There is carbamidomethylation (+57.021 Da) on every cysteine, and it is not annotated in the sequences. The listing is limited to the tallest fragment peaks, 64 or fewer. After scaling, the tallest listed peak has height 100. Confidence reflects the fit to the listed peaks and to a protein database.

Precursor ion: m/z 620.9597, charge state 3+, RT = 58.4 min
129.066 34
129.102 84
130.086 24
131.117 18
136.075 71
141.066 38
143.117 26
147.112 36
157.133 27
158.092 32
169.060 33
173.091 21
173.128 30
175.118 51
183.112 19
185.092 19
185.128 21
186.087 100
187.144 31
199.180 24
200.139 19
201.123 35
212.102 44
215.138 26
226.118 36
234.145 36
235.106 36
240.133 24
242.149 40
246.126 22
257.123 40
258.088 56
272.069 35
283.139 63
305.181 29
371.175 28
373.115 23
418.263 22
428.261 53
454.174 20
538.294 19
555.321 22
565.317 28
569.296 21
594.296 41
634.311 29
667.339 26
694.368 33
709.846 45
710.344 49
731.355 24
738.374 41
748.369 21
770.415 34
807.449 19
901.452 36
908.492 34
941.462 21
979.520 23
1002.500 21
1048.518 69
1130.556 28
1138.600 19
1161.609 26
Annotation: y1 (147.112) | y2 (234.145) | y3 (305.181) | y4 (418.263) | y5 (555.321) | y7 (770.415) | y8 (901.452) | y9 (1048.518) | y10 (1161.609) | y12²⁺ (709.846) | b2 (186.087) | b3 (257.123) | y1-H2O (129.102) | y1-NH3 (130.086) | y4-NH3²⁺ (201.123) | y5-NH3 (538.294) | b2-NH3 (169.060) | a2 (158.092) | internal PCL (371.175) | internal DPC (373.115) | y12²⁺ 13C (710.344)
Candidates:
1. ANAADPCLFMSQHLASK 99%
Mods: only the fixed ones; Chemical formula: C79H125N23O25S2; Mass error: -4.6 ppm; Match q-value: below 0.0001; Order taken from the database: A1-N2, A4-D5, P6-C7, S11-Q12
Looks chimeric with: ECLSAYGTATIEHPGVR [z=3] - y1 (175.118) | y4 (428.261) | y5 (565.317) | y7 (807.449) | y8 (908.492)

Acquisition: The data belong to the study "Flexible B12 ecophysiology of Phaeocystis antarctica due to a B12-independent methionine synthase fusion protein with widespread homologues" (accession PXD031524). The material is from Phaeocystis antarctica. Digest: trypsin. The spectra were recorded on Q Exactive.